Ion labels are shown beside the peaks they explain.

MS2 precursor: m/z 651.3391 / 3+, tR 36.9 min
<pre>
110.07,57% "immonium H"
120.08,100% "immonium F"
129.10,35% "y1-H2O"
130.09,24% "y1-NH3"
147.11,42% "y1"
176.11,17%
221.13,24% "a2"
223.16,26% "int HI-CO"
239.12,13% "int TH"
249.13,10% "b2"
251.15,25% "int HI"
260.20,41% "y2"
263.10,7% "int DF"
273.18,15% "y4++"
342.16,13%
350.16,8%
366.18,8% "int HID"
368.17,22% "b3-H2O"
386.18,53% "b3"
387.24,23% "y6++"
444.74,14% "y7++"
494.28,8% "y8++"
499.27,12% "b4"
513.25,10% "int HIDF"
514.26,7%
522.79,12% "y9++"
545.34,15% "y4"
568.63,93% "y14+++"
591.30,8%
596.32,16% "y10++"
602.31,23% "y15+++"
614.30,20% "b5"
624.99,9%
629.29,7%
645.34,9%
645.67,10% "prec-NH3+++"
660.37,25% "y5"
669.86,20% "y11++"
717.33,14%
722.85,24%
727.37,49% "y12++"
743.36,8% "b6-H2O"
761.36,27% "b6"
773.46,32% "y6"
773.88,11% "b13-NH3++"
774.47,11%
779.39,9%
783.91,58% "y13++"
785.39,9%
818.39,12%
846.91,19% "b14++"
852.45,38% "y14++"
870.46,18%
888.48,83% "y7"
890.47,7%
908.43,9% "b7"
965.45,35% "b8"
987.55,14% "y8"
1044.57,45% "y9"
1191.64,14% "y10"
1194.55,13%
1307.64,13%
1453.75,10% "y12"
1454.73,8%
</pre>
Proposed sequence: FTHIDFFGVDLDREIK
Reliability: 99%
Molecular formula: C91H134N22O26
Share of listed intensity explained: 85%
Organism: Nitratidesulfovibrio vulgaris
Stretches of unproven order: R13-E14

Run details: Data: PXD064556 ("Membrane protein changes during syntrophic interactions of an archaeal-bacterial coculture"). Species in the dataset: Nitratidesulfovibrio vulgaris str. Hildenborough and Methanococcus maripaludis S2. The peptides come from proteins digested with trypsin. Run on Orbitrap Exploris 480, fragmented with HCD.